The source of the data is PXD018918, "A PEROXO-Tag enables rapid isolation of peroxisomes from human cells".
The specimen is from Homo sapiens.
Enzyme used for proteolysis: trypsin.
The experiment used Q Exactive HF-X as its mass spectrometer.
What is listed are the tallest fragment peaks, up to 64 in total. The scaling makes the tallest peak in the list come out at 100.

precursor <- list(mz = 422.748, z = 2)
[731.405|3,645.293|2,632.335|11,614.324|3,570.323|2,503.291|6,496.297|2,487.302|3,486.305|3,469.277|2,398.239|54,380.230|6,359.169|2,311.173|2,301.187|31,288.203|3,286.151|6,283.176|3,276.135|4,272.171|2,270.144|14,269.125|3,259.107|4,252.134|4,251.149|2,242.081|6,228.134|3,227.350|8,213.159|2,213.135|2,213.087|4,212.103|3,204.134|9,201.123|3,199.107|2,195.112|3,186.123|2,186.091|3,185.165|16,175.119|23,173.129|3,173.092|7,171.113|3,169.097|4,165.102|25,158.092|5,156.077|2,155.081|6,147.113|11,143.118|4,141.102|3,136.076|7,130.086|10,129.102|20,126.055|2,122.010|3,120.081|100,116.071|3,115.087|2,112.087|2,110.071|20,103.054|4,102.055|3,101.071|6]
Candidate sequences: {"LVETVQR": "90%"}
PTMs: none
Elemental formula: C36H65N11O12
Theoretical neutral mass: 843.4814 Da
Backbone bonds with an ion: 4 of 6
Peak labels:
  101.07 imm(Q)
  102.06 imm(E)
  112.09 imm(R-NH3)
  158.09 y1-NH3
  175.12 y1
  185.17 a2
  213.16 b2
  286.15 y2-NH3
  503.29 y4
  614.32 y5-H2O
  632.34 y5
  731.41 y6